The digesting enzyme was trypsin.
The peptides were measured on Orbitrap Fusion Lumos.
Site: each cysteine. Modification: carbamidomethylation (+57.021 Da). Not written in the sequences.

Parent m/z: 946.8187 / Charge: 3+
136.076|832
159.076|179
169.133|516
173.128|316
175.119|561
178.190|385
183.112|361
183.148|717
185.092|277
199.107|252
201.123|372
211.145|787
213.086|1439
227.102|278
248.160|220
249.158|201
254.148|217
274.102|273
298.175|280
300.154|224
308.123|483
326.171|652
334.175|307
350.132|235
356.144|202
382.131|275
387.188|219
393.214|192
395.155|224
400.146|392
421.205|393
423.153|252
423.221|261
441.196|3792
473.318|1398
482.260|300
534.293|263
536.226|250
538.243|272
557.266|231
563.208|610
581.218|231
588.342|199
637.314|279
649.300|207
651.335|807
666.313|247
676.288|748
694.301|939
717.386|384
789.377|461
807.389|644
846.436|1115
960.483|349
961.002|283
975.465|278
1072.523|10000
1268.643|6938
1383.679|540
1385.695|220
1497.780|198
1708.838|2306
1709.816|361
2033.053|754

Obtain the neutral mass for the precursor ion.
The calculation (m/z − 1.00728) × 3 returns 2837.434 Da.

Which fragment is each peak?
136.076 = imm. Y, 159.076 = SA internal, 173.128 = a2, 175.119 = y1, 183.112 = b2-H2O, 183.148 = IP-CO internal, 185.092 = PD-CO internal, 199.107 = PE-CO internal, 201.123 = b2, 211.145 = IP internal, 213.086 = PD internal, 227.102 = PE internal, 254.148 = b3-H2O, 274.102 = SAD internal, 308.123 = SGY internal, 326.171 = LPD internal, 334.175 = GYI internal, 356.144 = PEE internal, 387.188 = b4, 421.205 = SGYI internal, 423.153 = DSGY internal, 423.221 = PLPD internal, 441.196 = PDID internal, 473.318 = y4, 588.342 = y5, 637.314 = PDIDPV internal, 651.335 = PLPDID internal, 676.288 = b7-H2O, 694.301 = b7, 717.386 = y6, 789.377 = b8-H2O, 807.389 = b8, 846.436 = y7, 975.465 = y8, 1072.523 = y9, 1268.643 = y11, 1383.679 = y12, 1708.838 = y15

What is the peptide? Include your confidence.
LSADSGYIIPLPDIDPVPEEEDLGKR - confident

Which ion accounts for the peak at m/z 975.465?
The ion y8 gives the peak at m/z 975.465; it corresponds to the last 8 residues (EEEDLGKR), charge 1+.

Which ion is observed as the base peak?
m/z 1072.523 is identified as y9, representing the last 9 residues (PEEEDLGKR), charge 1+.

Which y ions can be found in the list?
y1, y4, y5, y6, y7, y8, y9, y11, y12 and y15.

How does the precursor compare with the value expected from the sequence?
Referenced to the computed m/z of 946.8184, the error is +0.3 ppm.